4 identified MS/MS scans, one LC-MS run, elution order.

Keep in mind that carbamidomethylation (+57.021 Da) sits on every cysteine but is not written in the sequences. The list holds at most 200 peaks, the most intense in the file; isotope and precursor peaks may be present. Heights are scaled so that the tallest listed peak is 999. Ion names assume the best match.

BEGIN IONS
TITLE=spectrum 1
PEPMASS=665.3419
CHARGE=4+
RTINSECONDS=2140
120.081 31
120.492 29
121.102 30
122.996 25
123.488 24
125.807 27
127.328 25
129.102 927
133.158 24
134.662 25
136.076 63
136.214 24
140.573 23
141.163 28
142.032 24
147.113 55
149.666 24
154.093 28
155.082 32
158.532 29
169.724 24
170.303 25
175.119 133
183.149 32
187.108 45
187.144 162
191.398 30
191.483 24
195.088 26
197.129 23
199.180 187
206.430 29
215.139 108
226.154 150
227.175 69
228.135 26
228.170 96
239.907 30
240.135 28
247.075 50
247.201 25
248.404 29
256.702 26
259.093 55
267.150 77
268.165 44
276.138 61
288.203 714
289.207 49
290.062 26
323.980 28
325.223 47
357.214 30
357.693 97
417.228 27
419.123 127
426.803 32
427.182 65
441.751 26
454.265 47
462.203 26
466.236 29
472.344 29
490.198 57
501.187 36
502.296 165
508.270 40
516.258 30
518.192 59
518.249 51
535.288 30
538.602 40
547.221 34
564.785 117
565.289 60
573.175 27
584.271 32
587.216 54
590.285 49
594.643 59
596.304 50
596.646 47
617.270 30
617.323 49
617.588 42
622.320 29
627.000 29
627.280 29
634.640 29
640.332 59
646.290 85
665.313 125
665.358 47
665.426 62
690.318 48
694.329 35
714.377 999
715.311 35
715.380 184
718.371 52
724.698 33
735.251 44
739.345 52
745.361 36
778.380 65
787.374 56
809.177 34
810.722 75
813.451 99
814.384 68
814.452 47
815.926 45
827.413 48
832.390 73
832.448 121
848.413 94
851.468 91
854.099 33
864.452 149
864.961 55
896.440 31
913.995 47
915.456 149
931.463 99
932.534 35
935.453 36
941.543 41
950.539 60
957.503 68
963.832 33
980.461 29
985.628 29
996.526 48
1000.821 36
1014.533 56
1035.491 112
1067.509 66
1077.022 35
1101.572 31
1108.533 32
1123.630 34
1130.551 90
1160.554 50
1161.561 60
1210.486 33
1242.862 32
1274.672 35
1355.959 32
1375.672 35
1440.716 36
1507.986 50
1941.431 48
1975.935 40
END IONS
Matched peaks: 175.12 = y1 +R, 288.20 = y2 +I, 502.30 = y4 +VD, 617.32 = y5 +D, 714.38 = y6 +P, 357.69 = y6^2, 813.45 = y7 +V, 941.54 = y8 +K, 815.93 = y14^2, 864.45 = y15^2 +P, 914.00 = y16^2 +V, 957.50 = y17^2 +S, 228.17 = b2 +VK, 646.29 = b6, 745.36 = b7 +V, 832.39 = b8 +S, 931.46 = b9 +V, 466.24 = b9^2, 268.17 = b3-NH3, 814.38 = b8-H2O, 325.22 = internal VPK, 357.21 = internal KVE, 419.12 = internal GDMD, 427.18 = internal PDVD, 454.27 = internal PKVE, 462.20 = internal GEM(ox)K, 640.33 = internal PKVEGE, 289.21 = y2 M+1, 715.38 = y6 M+1, 814.45 = y7 M+1, 864.96 = y15^2 M+1
Peptide: VKGDMDVSVPKVEGEM(ox)KVPDVDIR
Match confidence: 99%
Calculated mass: 2657.3404 Da
Explained intensity: 37%
Order taken from the database: V1-K2, G3-D6, K11-M16, V21-D22

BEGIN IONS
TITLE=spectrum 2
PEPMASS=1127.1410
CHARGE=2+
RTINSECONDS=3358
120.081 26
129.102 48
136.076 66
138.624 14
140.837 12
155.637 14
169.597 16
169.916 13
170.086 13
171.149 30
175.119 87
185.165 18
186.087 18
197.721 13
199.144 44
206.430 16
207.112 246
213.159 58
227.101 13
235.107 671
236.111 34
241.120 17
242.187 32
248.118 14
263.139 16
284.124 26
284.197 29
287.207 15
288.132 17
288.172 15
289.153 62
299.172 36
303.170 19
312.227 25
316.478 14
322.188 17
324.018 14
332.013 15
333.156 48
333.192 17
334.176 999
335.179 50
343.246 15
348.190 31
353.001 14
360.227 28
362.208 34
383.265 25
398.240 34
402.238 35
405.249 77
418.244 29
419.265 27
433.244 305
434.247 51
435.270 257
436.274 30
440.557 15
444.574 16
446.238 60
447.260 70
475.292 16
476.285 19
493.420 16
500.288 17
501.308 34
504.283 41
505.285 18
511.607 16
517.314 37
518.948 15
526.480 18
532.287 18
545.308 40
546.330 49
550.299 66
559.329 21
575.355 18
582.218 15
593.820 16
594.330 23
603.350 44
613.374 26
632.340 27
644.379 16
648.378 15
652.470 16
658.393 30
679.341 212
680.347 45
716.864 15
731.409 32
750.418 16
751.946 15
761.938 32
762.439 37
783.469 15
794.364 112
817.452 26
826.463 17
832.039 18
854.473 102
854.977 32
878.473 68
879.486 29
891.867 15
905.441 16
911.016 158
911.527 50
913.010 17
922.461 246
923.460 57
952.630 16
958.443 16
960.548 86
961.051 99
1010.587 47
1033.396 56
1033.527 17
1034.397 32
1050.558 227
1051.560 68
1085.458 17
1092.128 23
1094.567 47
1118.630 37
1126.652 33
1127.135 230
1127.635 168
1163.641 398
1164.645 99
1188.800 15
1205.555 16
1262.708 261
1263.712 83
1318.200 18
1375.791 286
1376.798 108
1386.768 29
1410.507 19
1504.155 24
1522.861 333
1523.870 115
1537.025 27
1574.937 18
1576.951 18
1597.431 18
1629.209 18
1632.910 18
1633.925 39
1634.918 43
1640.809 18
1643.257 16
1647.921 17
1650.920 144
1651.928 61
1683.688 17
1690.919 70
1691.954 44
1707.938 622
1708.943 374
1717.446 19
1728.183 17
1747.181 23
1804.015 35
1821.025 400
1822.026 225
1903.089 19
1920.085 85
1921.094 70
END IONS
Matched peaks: 175.12 = y1 +R, 322.19 = y2 +F, 435.27 = y3 +L, 550.30 = y4 +D, 679.34 = y5 +E, 794.36 = y6 +D, 922.46 = y7 +K, 1050.56 = y8 +K, 1163.64 = y9 +L, 1262.71 = y10 +V, 1375.79 = y11 +L, 1522.86 = y12 +F, 761.94 = y12^2, 1650.92 = y13 +Q, 1707.94 = y14 +G, 854.47 = y14^2, 1821.03 = y15 +L, 911.02 = y15^2, 1920.09 = y16 +V, 960.55 = y16^2, 235.11 = b2 +AY, 334.18 = b3 +V, 433.24 = b4 +V, 546.33 = b5 +L, 603.35 = b6 +G, 731.41 = b7 +Q, 878.47 = b8 +F, 1574.94 = b14, 418.24 = y3-NH3, 532.29 = y4-H2O, 905.44 = y7-NH3, 1033.53 = y8-NH3, 1632.91 = y13-H2O, 817.45 = y13-NH3^2, 1690.92 = y14-NH3, 207.11 = a2, 405.25 = a4, 575.36 = a6, 1118.63 = p-NH3^2, 1127.14 = p^2, 171.15 = internal VV-CO, 185.17 = internal VL-CO, 186.09 = internal GQ, 199.14 = internal VV, 213.16 = internal VL, 242.19 = internal LK, 263.14 = internal YV, 299.17 = internal LGQ, 312.23 = internal VVL, 333.16 = internal GQF, 360.23 = internal FLV, 362.21 = internal YVV, 398.24 = internal VLGQ, 446.24 = internal LGQF, 475.29 = internal YVVL, 120.08 = imm. F, 136.08 = imm. Y, 236.11 = b2 M+1, 335.18 = b3 M+1, 434.25 = b4 M+1, 436.27 = y3 M+1, 680.35 = y5 M+1, 762.44 = y12^2 M+1, 854.98 = y14^2 M+1, 923.46 = y7 M+1, 961.05 = y16^2 M+1, 1051.56 = y8 M+1, 1127.64 = p^2 M+1, 1164.65 = y9 M+1, 1263.71 = y10 M+1, 1376.80 = y11 M+1, 1523.87 = y12 M+1, 1651.93 = y13 M+1, 1708.94 = y14 M+1, 1822.03 = y15 M+1, 1921.09 = y16 M+1
Peptide: AYVVLGQFLVLKKDEDLFR
Match confidence: 99%
Calculated mass: 2252.2569 Da
Explained intensity: 81%
Order taken from the database: A1-Y2

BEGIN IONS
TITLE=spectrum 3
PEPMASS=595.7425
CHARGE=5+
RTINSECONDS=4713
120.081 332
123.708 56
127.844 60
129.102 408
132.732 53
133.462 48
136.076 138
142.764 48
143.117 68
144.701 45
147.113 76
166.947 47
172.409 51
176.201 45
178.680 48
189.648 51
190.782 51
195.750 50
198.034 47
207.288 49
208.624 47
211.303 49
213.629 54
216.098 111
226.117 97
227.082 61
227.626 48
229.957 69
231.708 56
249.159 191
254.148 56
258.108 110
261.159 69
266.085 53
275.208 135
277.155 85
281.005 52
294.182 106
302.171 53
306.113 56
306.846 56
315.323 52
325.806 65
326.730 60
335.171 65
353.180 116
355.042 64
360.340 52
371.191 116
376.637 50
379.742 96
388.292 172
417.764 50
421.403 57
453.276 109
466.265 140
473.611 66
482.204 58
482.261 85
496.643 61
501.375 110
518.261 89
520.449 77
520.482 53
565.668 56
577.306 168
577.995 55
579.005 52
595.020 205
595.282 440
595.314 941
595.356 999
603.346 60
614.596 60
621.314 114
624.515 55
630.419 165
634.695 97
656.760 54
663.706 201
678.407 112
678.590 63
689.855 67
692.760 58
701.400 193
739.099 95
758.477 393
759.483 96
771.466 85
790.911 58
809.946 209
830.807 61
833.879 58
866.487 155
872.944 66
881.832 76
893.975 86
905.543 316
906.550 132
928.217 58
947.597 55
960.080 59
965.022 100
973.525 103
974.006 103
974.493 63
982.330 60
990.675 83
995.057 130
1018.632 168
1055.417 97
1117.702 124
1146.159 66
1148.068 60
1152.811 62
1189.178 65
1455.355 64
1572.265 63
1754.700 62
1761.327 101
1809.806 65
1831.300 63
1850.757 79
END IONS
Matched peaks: 147.11 = y1 +K, 275.21 = y2 +K, 388.29 = y3 +L, 501.38 = y4 +I, 630.42 = y5 +E, 758.48 = y7 +GA, 379.74 = y7^2, 905.54 = y8 +F, 453.28 = y8^2, 1018.63 = y9 +L, 1117.70 = y10 +V, 960.08 = y17^2, 621.31 = b12^2, 129.10 = y1-H2O, 143.12 = a2, 258.11 = internal GAE, 371.19 = internal GAEI, 120.08 = imm. F, 759.48 = y7 M+1, 906.55 = y8 M+1
Peptide: LGGSQEDQIKNAIDKLFVLFGAEILKK
Match confidence: 90%
Calculated mass: 2973.6539 Da
Explained intensity: 25%
Order taken from the database: L1-K10, N11-A12, I13-F17, G21-A22

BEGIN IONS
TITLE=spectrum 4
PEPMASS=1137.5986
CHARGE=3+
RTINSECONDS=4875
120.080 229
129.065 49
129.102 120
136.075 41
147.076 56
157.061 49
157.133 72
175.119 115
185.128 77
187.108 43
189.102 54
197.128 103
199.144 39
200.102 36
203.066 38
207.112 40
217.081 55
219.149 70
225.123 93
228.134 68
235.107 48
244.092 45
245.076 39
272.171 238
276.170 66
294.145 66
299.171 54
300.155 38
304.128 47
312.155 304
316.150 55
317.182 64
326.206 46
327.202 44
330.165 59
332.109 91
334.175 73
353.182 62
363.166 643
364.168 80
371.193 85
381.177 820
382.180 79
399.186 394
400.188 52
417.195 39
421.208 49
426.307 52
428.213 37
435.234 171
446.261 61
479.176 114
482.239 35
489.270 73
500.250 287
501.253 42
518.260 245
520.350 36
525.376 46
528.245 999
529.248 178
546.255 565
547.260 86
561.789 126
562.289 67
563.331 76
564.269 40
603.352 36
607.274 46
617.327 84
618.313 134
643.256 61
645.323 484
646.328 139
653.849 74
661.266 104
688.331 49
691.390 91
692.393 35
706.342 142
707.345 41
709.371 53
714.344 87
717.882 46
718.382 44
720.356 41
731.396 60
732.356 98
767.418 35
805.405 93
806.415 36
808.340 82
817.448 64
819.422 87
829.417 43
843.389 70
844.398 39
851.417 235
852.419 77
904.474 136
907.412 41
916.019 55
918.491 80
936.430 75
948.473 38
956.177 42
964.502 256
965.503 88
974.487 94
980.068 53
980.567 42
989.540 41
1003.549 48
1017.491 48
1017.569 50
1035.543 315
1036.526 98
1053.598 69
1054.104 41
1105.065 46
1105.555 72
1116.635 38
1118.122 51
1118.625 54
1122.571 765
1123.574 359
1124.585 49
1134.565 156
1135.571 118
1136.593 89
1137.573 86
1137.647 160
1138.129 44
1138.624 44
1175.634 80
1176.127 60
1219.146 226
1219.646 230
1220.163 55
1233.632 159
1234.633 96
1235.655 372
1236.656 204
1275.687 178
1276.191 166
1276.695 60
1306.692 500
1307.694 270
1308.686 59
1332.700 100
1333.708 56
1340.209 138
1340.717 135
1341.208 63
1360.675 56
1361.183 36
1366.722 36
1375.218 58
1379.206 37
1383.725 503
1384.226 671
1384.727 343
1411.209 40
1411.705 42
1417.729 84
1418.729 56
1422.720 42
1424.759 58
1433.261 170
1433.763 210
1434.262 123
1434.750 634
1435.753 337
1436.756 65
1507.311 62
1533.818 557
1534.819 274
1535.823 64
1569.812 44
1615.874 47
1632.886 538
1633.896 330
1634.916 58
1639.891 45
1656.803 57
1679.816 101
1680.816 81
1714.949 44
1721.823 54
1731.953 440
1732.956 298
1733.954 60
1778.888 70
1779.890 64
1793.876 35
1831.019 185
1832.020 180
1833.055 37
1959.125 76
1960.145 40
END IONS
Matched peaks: 175.12 = y1 +R, 272.17 = y2 +P, 435.23 = y3 +Y, 563.33 = y4 +K, 691.39 = y5 +Q, 851.42 = y6 +C, 964.50 = y7 +L, 1035.54 = y8 +A, 1122.57 = y9 +S, 561.79 = y9^2, 1235.66 = y10 +I, 1306.69 = y11 +A, 653.85 = y11^2, 1434.75 = y12 +Q, 717.88 = y12^2, 1533.82 = y13 +V, 767.42 = y13^2, 1632.89 = y14 +V, 1731.95 = y15 +V, 1831.02 = y16 +V, 916.02 = y16^2, 1959.13 = y17 +K, 980.07 = y17^2, 1053.60 = y18^2 +F, 1118.12 = y19^2 +E, 1175.63 = y20^2 +D, 1219.15 = y21^2 +S, 1275.69 = y22^2 +I, 1340.21 = y23^2 +E, 1383.73 = y24^2 +S, 1433.26 = y25^2 +V, 225.12 = b2 +(pyro)-QI, 312.16 = b3 +S, 399.19 = b4 +S, 546.26 = b5 +F, 645.32 = b6 +V, 732.36 = b7 +S, 974.49 = b9 +EI, 1679.82 = b15, 1778.89 = b16 +V, 1417.73 = y12-NH3, 709.37 = y12-NH3^2, 1615.87 = y14-NH3, 1375.22 = y24-NH3^2, 1424.76 = y25-NH3^2, 207.11 = b2-H2O, 294.15 = b3-H2O, 381.18 = b4-H2O, 528.25 = b5-H2O, 714.34 = b7-H2O, 843.39 = b8-H2O, 197.13 = a2, 371.19 = a4, 518.26 = a5, 617.33 = a6, 157.13 = internal AI-CO, 185.13 = internal AI, 187.11 = internal VS, 199.14 = internal VV, 200.10 = internal QA, 203.07 = internal SD, 217.08 = internal SE, 228.13 = internal VQ, 235.11 = internal SF, 245.08 = internal DE, 276.17 = internal FK, 299.17 = internal VQA, 316.15 = internal VSE, 327.20 = internal VVQ, 330.17 = internal SEI, 332.11 = internal SDE, 334.18 = internal SFV, 417.20 = internal SEIS, 421.21 = internal SSFV, 426.31 = internal KVVV, 479.18 = internal SDEF, 120.08 = imm. F, 136.08 = imm. Y, 382.18 = b4-H2O M+1, 400.19 = b4 M+1, 529.25 = b5-H2O M+1, 547.26 = b5 M+1, 562.29 = y9^2 M+1, 646.33 = b6 M+1, 692.39 = y5 M+1, 718.38 = y12^2 M+1, 844.40 = b8-H2O M+1, 852.42 = y6 M+1, 965.50 = y7 M+1, 980.57 = y17^2 M+1, 1054.10 = y18^2 M+1, 1118.63 = y19^2 M+1, 1123.57 = y9 M+1, 1124.59 = y9 M+2, 1176.13 = y20^2 M+1, 1219.65 = y21^2 M+1, 1236.66 = y10 M+1, 1276.19 = y22^2 M+1, 1276.70 = y22^2 M+2, 1307.69 = y11 M+1, 1340.72 = y23^2 M+1, 1341.21 = y23^2 M+2, 1384.23 = y24^2 M+1, 1384.73 = y24^2 M+2, 1418.73 = y12-NH3 M+1, 1433.76 = y25^2 M+1, 1434.26 = y25^2 M+2, 1435.75 = y12 M+1, 1436.76 = y12 M+2, 1534.82 = y13 M+1, 1535.82 = y13 M+2, 1633.90 = y14 M+1, 1680.82 = b15 M+1, 1732.96 = y15 M+1, 1733.95 = y15 M+2, 1779.89 = b16 M+1, 1832.02 = y16 M+1, 1960.15 = y17 M+1
Peptide: (pyro)-QISSFVSEISDEFKVVVVQAISALCQKYPR
Match confidence: 99%
Calculated mass: 3409.7592 Da
Explained intensity: 77%
Order taken from the database: Q1-I2

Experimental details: Sample: Homo sapiens. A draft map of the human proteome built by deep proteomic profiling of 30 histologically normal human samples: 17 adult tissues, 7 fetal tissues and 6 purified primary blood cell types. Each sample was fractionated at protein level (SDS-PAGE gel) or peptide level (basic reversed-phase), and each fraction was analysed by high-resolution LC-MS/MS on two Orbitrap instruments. Experimental condition: clinical group: histologically normal; time: fetal; material: heart; extract: basic reversed-phase peptide fractionation; method: basic reversed-phase fractionation, LTQ Orbitrap Elite; fraction: 15. Proteolysis: trypsin. These are HCD spectra.